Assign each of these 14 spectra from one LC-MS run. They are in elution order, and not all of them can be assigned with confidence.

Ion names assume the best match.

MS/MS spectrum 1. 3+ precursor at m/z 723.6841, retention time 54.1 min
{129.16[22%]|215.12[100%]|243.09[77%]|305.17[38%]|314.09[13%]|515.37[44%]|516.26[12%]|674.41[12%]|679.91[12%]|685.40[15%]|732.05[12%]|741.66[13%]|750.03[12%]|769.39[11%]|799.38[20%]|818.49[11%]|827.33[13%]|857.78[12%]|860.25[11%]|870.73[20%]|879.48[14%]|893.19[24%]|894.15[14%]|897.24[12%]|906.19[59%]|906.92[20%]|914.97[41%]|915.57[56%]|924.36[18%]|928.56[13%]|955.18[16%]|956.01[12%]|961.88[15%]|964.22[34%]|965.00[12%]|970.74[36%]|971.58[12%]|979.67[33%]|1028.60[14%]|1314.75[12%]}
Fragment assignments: [(215.12, "a2"), (243.09, "b2"), (515.37, "y5"), (914.97, "y18-H3PO4++"), (305.17, "y3"), (964.22, "y18++"), (979.67, "y19-H3PO4++"), (129.16, "y1-H2O"), (799.38, "y14++"), (924.36, "b17-NH3++ or b17-H2O++"), (955.18, "y18-H2O++"), (685.40, "y7-H3PO4"), (1028.60, "y19++"), (879.48, "y17-H3PO4++"), (741.66, "y13++"), (827.33, "b8-NH3 or b16-H3PO4++"), (928.56, "y17++"), (314.09, "b3"), (516.26, "y5 13C"), (750.03, "y14-H3PO4++")]
ID: IEASGDDRTNAQKTS[Phospho]PITGK
Estimated probability: 80%
Other possibilities: IEASGDDRTNAQKT[Phospho]SPITGK 10%
The doubt is over which residue is modified.
Source protein: Chromosome transmission fidelity protein 18 (CTF18, P49956) | Protein's organism: Saccharomyces cerevisiae

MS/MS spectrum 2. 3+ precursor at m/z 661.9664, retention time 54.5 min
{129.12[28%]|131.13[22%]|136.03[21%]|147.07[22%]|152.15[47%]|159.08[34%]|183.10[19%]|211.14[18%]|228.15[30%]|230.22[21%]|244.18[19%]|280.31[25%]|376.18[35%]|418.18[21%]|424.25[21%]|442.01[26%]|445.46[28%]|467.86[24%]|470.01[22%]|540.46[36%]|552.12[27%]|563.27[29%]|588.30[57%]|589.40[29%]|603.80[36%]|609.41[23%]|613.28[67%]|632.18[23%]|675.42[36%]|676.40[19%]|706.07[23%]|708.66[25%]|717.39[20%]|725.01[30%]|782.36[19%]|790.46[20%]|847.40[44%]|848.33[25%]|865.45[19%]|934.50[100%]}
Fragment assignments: [(934.50, "y9"), (588.30, "y5"), (847.40, "y8"), (675.42, "y6"), (376.18, "y3"), (159.08, "b2"), (228.15, "b3-H3PO4"), (725.01, "y14++"), (589.40, "y5 13C"), (129.12, "y1-H2O"), (467.86, "y9++"), (632.18, "b6-H2O"), (147.07, "y1"), (131.13, "a2"), (424.25, "y8++"), (790.46, "y7"), (676.40, "y6 13C"), (865.45, "b8")]
ID: SAS[Phospho]PINTNNASGDSPDTKK
Estimated probability: 95%
Other possibilities: none
Modifications: phosphorylation on S3 | Source protein: Oleate-activated transcription factor 1 (OAF1, P39720) | Protein's organism: Saccharomyces cerevisiae

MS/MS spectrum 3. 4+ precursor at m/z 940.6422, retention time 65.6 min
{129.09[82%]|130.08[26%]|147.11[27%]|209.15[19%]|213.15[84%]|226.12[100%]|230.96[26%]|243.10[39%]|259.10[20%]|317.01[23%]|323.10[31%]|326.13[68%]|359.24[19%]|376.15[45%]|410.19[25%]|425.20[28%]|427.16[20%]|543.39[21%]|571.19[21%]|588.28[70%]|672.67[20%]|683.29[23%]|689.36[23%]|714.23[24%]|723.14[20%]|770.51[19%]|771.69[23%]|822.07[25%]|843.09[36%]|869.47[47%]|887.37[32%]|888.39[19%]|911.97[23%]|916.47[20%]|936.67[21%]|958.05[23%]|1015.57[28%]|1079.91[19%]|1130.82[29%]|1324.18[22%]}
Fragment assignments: [(129.09, "y1-H2O"), (588.28, "y5"), (869.47, "b8"), (376.15, "y3"), (887.37, "y8-H3PO4 or y15++"), (1015.57, "y9-H3PO4"), (147.11, "y1"), (689.36, "y6"), (317.01, "b3"), (1324.18, "b23++"), (571.19, "y5-NH3"), (916.47, "precursor-H3PO4++++"), (427.16, "b4-H2O"), (359.24, "y3-NH3"), (770.51, "b7")]
ID: SDNKPDIVEEETEENKEDDSNNDKES[Phospho]TPDNDK
Estimated probability: 45%
Other possibilities: SDNKPDIVEEETEENKEDDS[Phospho]NNDKESTPDNDK 20%; SDNKPDIVEEET[Phospho]EENKEDDSNNDKESTPDNDK 10%; SDNKPDIVEEETEENKEDDSNNDKEST[Phospho]PDNDK 10%
The doubt is over which residue is modified.
Source protein: Serine/threonine-protein kinase HRK1 (HRK1, Q08732) | Protein's organism: Saccharomyces cerevisiae

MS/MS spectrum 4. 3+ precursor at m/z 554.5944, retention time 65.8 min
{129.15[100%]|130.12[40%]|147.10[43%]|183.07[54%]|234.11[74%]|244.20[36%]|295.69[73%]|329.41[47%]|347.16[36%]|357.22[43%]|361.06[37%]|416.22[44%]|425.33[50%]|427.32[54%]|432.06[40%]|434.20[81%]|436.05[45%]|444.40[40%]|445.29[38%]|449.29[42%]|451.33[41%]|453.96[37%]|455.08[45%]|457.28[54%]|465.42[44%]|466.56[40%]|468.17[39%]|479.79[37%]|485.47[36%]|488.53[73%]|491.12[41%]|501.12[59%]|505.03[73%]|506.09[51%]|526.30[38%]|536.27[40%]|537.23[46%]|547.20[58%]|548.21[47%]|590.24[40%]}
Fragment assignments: [(434.20, "y4"), (234.11, "y2"), (547.20, "y5"), (147.10, "y1"), (347.16, "y3")]
ID: S[Phospho]YKNDQNGQLSLSK
Estimated probability: 98%
Other possibilities: none
Modifications: phosphorylation on S1 | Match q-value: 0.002 | Source protein: Negative regulator of RAS-cAMP pathway (MKS1, P34072) | Protein's organism: Saccharomyces cerevisiae

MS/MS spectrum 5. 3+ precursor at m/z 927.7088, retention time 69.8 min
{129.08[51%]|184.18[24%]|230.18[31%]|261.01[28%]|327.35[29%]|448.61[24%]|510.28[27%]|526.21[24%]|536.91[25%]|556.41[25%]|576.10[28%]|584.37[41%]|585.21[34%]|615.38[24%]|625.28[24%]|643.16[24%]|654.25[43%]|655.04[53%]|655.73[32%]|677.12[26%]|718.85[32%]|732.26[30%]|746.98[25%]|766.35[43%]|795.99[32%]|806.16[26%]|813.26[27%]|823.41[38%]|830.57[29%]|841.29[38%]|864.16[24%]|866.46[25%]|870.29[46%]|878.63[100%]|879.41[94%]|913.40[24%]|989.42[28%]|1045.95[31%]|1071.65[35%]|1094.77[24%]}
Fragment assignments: [(129.08, "a1 or y1-H2O"), (654.25, "b6-NH3"), (766.35, "b13++"), (584.37, "b5"), (841.29, "b8-H3PO4"), (576.10, "y5"), (261.01, "y2"), (677.12, "y6"), (1094.77, "b19-NH3++ or b19-H2O++"), (643.16, "a6")]
ID: RADIQSS[Phospho]TFTNDDDDDNNTSNNNK
Estimated probability: 20%
Other possibilities: RADIQSSTFT[Phospho]NDDDDDNNTSNNNK 20%; RADIQS[Phospho]STFTNDDDDDNNTSNNNK 20%; RADIQSST[Phospho]FTNDDDDDNNTSNNNK 15%
The doubt is over which residue is modified.

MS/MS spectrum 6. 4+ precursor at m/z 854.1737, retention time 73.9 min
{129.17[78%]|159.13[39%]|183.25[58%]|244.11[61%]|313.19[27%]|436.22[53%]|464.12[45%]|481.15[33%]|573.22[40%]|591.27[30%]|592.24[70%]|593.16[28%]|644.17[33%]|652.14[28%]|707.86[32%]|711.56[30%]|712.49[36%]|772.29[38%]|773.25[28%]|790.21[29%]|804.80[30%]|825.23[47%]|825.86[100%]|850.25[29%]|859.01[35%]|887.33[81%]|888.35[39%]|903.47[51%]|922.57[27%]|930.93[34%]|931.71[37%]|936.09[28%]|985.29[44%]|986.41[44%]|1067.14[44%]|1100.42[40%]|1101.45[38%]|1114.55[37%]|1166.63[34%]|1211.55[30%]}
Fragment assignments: [(887.33, "y8-H3PO4"), (129.17, "y1-H2O or b2++"), (592.24, "b10++ or b5-NH3"), (244.11, "y2"), (903.47, "y23+++ or y24-H3PO4+++"), (1067.14, "y19-H3PO4++"), (986.41, "y9-H3PO4"), (985.29, "y8"), (1100.42, "y10-H3PO4"), (888.35, "y8-H3PO4 13C"), (772.29, "y7-H3PO4"), (481.15, "b4"), (591.27, "b5-H2O"), (790.21, "y20+++"), (936.09, "y24+++"), (313.19, "y3-H3PO4")]
ID: QQSHQPQVLHHQTSLKPIQNVDEGC[Carbamidomethyl]IS[Phospho]PK
Estimated probability: 85%
Other possibilities: none
Modifications: carbamidomethylation on C25 and phosphorylation on S27 | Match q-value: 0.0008 | Source protein: Inositol hexakisphosphate kinase 1 (KCS1, Q12494) | Protein's organism: Saccharomyces cerevisiae

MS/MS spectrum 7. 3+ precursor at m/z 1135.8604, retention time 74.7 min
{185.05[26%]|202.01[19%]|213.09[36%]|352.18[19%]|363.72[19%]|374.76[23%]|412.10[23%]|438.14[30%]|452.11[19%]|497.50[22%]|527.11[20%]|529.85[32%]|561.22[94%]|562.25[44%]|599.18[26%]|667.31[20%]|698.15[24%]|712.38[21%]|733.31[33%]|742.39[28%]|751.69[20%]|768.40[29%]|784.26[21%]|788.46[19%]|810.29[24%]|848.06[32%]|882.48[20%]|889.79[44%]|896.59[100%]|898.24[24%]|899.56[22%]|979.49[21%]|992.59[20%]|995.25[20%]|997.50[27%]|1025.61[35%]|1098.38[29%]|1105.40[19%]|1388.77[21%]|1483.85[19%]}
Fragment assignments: [(896.59, "y8"), (561.22, "y5"), (562.25, "y5 13C"), (889.79, "y17-H3PO4++"), (213.09, "b2"), (1025.61, "y19++"), (848.06, "y16++"), (438.14, "b4-H2O"), (1098.38, "y10"), (742.39, "y14++"), (997.50, "y9"), (185.05, "a2"), (698.15, "y6"), (979.49, "y9-H2O"), (1105.40, "b23-H3PO4++"), (1483.85, "y30-H3PO4++ or y14")]
ID: VLENSTTTPSTAGPSST[Phospho]PNPSSNTTPTHPTSEK
Estimated probability: 20%
Other possibilities: VLENSTTT[Phospho]PSTAGPSSTPNPSSNTTPTHPTSEK 15%; VLENSTTTPSTAGPS[Phospho]STPNPSSNTTPTHPTSEK 15%; VLENSTTTPSTAGPSS[Phospho]TPNPSSNTTPTHPTSEK 10%
The doubt is over which residue is modified.

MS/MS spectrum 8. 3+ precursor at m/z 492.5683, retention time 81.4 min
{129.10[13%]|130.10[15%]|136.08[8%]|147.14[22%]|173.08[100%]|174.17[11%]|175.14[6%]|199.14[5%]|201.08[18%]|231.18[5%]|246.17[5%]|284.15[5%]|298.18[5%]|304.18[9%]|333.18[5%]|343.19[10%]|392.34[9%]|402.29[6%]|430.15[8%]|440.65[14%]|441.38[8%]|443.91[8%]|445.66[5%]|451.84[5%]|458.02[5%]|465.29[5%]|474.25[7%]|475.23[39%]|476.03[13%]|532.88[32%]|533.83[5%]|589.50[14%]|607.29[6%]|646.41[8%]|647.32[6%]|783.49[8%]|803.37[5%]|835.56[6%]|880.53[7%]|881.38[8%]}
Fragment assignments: [(173.08, "a2"), (532.88, "y10-H3PO4++"), (147.14, "y1"), (201.08, "b2"), (130.10, "y1-NH3"), (589.50, "y11-H3PO4++"), (440.65, "y8++"), (129.10, "y1-H2O"), (343.19, "y3"), (392.34, "y7++"), (430.15, "y4"), (783.49, "y7"), (646.41, "y6"), (880.53, "y8"), (246.17, "y2"), (298.18, "b6-H3PO4++")]
ID: SLLDS[Phospho]PHDTSPVK
Estimated probability: 99%
Other possibilities: none
Modifications: phosphorylation on S5 | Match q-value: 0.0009 | Source protein: Metallothionein expression activator (ACE2, P21192) | Protein's organism: Saccharomyces cerevisiae

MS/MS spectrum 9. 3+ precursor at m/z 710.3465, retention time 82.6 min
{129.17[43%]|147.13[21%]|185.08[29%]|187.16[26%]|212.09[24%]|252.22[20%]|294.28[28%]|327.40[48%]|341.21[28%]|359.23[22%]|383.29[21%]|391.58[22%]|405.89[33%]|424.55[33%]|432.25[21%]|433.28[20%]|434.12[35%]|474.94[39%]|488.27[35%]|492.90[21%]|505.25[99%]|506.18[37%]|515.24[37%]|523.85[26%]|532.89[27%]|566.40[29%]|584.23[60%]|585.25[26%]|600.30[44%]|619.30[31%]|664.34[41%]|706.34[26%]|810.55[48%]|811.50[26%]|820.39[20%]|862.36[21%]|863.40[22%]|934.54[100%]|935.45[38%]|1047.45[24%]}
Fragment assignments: [(934.54, "y8"), (505.25, "y4"), (584.23, "b6-H3PO4"), (129.17, "a1 or y1-H2O"), (935.45, "y8 13C"), (515.24, "b5"), (506.18, "y4 13C"), (488.27, "y4-NH3"), (619.30, "y5"), (294.28, "y2"), (341.21, "b7-H3PO4++"), (532.89, "b10-H2O++"), (585.25, "b6-H3PO4 13C"), (706.34, "y6"), (1047.45, "y9"), (863.40, "b8-NH3"), (391.58, "b8-H3PO4++"), (492.90, "b10-H3PO4++"), (862.36, "b8-H2O"), (147.13, "y1"), (820.39, "y7")]
ID: RGSTIS[Phospho]PTTTINNSNPNFK
Estimated probability: 85%
Other possibilities: RGSTISPT[Phospho]TTINNSNPNFK 5%
The doubt is over which residue is modified.
Modifications: phosphorylation on S6 | Source protein: Zinc finger protein MSN4 (MSN4, P33749) | Protein's organism: Saccharomyces cerevisiae

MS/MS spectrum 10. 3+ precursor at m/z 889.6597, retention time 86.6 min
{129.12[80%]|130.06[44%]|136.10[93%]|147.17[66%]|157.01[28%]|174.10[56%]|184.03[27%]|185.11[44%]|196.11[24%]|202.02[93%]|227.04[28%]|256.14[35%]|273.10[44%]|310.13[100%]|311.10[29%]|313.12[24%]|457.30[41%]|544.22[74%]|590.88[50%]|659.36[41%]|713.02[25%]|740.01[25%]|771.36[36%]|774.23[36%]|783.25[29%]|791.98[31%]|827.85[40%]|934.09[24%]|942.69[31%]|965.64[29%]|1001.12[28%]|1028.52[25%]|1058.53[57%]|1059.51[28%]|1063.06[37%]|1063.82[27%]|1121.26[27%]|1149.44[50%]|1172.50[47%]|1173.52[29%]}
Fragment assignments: [(310.13, "y2"), (136.10, "Y immonium"), (202.02, "b2"), (129.12, "y1-H2O"), (544.22, "y4"), (147.17, "y1"), (1058.53, "y9"), (174.10, "a2"), (1172.50, "y10"), (273.10, "b3"), (457.30, "y3"), (659.36, "y5"), (774.23, "y6"), (942.69, "y16++"), (1173.52, "y10 13C"), (1059.51, "y9 13C"), (184.03, "b2-H2O"), (1028.52, "y18++"), (313.12, "b4-NH3")]
ID: NSAGDS[Phospho]GDDDDDNHNGNLDDSFYK
Estimated probability: 99%
Other possibilities: none
Modifications: phosphorylation on S6 | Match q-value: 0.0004 | Source protein: Mitochondrial distribution and morphology protein 36 (MDM36, Q06820) | Protein's organism: Saccharomyces cerevisiae

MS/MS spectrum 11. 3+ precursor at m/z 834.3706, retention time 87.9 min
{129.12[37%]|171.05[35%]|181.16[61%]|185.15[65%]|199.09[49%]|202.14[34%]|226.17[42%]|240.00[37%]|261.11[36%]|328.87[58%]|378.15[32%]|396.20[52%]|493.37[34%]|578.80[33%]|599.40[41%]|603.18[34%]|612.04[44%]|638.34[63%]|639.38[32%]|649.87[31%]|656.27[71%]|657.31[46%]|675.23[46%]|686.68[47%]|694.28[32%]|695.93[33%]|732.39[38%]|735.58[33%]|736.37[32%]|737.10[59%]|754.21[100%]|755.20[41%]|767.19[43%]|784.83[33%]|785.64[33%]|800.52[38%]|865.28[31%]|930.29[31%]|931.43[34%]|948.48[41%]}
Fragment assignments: [(754.21, "y6"), (656.27, "y6-H3PO4"), (755.20, "y6 13C"), (948.48, "b9"), (129.12, "y1-H2O"), (261.11, "y2"), (171.05, "b2")]
ID: LGM[Oxidation]TEDSPTPTASSNIEPQTS[Phospho]NK
Estimated probability: 50%
Other possibilities: LGM[Oxidation]TEDSPTPTASSNIEPQT[Phospho]SNK 40%
The doubt is over which residue is modified.
Source protein: Intermembrane lipid transfer protein VPS13 (VPS13, Q07878) | Protein's organism: Saccharomyces cerevisiae

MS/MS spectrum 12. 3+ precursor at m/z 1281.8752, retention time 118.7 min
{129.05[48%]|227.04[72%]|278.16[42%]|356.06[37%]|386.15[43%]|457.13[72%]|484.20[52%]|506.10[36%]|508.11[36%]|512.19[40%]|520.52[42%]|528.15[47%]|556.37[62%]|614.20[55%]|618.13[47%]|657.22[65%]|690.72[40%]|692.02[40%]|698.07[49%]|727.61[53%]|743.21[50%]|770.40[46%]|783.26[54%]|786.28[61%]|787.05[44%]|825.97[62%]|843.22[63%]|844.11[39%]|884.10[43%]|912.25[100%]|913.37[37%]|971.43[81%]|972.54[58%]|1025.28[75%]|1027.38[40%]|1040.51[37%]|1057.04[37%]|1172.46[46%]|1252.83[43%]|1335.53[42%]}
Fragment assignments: [(912.25, "y7"), (971.43, "b9"), (1025.28, "y8"), (457.13, "b4"), (657.22, "b6"), (843.22, "b8"), (786.28, "b7"), (972.54, "b9 13C"), (783.26, "y6"), (129.05, "y1-H2O"), (1172.46, "y9"), (884.10, "b16++"), (386.15, "b3"), (278.16, "y2"), (1335.53, "y10"), (690.72, "b12++"), (844.11, "b8 13C"), (1040.51, "b10-H3PO4"), (913.37, "y7 13C"), (508.11, "y4")]
ID: NRDAVTEGKS[Phospho]LEGDLTPEEEEEYFIEC[Carbamidomethyl]DDDMK
Estimated probability: 70%
Other possibilities: NRDAVTEGKSLEGDLT[Phospho]PEEEEEYFIEC[Carbamidomethyl]DDDMK 25%
The doubt is over which residue is modified.
Source protein: Importin beta SMX1 (SXM1, Q04175) | Protein's organism: Saccharomyces cerevisiae

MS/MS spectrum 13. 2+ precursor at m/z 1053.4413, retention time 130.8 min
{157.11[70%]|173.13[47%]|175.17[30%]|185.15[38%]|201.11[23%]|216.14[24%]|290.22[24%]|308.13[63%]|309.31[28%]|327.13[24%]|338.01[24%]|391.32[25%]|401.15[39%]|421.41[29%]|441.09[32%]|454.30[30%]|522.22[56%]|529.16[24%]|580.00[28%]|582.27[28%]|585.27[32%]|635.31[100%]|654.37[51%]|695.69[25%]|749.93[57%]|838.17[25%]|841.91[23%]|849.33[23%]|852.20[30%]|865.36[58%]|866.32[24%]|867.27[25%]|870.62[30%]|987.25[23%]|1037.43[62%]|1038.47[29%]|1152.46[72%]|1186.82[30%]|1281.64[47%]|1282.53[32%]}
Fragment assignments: [(635.31, "y5"), (1152.46, "y10"), (157.11, "a2"), (1037.43, "y9"), (865.36, "y7"), (522.22, "y4"), (1281.64, "y11"), (185.15, "b2"), (1282.53, "y11 13C"), (175.17, "y1"), (1038.47, "y9 13C"), (866.32, "y7 13C"), (529.16, "b5")]
ID: ALENTS[Phospho]EEDGDDDLSLFR
Estimated probability: 80%
Other possibilities: ALENT[Phospho]SEEDGDDDLSLFR 20%
The doubt is over which residue is modified.
Source protein: E3 ubiquitin-protein ligase complex SLX5-SLX8 subunit SLX8 (SLX8, P40072) | Protein's organism: Saccharomyces cerevisiae

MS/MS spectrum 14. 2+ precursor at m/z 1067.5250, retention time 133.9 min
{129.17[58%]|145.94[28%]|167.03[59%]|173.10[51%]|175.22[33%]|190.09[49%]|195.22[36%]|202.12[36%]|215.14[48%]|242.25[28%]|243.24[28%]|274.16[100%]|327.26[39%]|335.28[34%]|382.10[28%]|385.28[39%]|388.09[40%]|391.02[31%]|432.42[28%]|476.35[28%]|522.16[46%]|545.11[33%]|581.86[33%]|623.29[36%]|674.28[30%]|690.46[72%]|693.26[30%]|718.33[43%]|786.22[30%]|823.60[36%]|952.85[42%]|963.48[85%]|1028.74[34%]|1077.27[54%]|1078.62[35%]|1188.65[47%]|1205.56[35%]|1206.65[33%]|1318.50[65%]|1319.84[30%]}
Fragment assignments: [(274.16, "y2"), (963.48, "y8"), (1318.50, "y11"), (1077.27, "y9"), (215.14, "a2"), (522.16, "b5-H3PO4"), (718.33, "b7-H3PO4"), (623.29, "y5"), (1205.56, "y10"), (175.22, "y1"), (1206.65, "y10 13C"), (243.24, "b2"), (476.35, "y4")]
ID: LEIS[Phospho]PPVLQNPNEFSDVR
Estimated probability: 99%
Other possibilities: none
Modifications: phosphorylation on S4 | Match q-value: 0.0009 | Source protein: Rho-type GTPase-activating protein 1 (RGA1, P39083) | Protein's organism: Saccharomyces cerevisiae

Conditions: The sample derives from Saccharomyces cerevisiae. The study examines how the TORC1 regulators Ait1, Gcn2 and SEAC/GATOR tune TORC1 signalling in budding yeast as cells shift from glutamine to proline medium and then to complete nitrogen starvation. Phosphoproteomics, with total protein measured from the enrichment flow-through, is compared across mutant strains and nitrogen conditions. Protein digestion was performed with trypsin. Which instrument? Orbitrap Fusion Lumos. MS2 resolution: low (0.5 m/z tolerance).